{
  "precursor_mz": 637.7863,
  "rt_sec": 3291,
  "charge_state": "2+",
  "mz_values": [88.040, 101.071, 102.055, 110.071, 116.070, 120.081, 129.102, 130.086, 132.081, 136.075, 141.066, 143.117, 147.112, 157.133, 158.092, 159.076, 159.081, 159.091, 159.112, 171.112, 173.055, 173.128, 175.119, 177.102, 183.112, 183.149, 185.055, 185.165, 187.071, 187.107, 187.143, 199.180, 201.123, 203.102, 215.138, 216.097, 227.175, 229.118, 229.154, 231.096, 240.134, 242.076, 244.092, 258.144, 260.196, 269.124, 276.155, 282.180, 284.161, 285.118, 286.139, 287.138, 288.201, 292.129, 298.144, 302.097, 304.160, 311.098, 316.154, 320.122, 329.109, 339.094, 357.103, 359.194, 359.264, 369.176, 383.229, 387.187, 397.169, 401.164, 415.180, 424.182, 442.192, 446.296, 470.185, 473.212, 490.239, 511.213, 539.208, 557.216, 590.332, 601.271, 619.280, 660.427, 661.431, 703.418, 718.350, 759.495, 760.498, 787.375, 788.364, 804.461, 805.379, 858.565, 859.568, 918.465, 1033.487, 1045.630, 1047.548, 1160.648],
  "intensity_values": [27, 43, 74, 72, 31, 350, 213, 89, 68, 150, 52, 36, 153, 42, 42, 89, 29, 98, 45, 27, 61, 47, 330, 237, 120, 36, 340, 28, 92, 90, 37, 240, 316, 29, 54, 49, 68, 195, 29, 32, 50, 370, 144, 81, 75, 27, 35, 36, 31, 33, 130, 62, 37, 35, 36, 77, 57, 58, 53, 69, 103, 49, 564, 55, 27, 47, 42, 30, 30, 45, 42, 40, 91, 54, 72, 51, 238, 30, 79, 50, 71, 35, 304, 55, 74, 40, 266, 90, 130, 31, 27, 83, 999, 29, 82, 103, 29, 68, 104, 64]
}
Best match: SN(-nh3)GDISVEWER (confidence 0.75) or anything else (confidence 0.25)
Peak identities: 175.119 y1 | 304.160 y2 | 490.239 y3 | 619.280 y4 | 718.350 y5 | 805.379 y6 | 918.465 y7 | 1033.487 y8 | 185.055 b2 | 242.076 b3 | 357.103 b4 | 470.185 b5 | 557.216 b6 | 158.092 y1-NH3 | 287.138 y2-NH3 | 473.212 y3-NH3 | 601.271 y4-H2O | 787.375 y6-H2O | 339.094 b4-H2O | 539.208 b6-H2O | 329.109 a4 | 442.192 a5 | 159.112 int SV-CO | 173.055 int GD | 173.128 int IS-CO | 183.112 int IS-H2O | 187.107 int SV | 201.123 int IS | 229.118 int DI | 286.139 int GDI | 88.040 D immonium | 102.055 E immonium | 159.091 W immonium

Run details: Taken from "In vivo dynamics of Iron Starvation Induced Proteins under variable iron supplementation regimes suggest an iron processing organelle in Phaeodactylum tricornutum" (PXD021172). Taxon: Phaeodactylum tricornutum. Recorded for this sample: material: cells. Protease used: trypsin. Mass spectrometer used: Q Exactive Plus.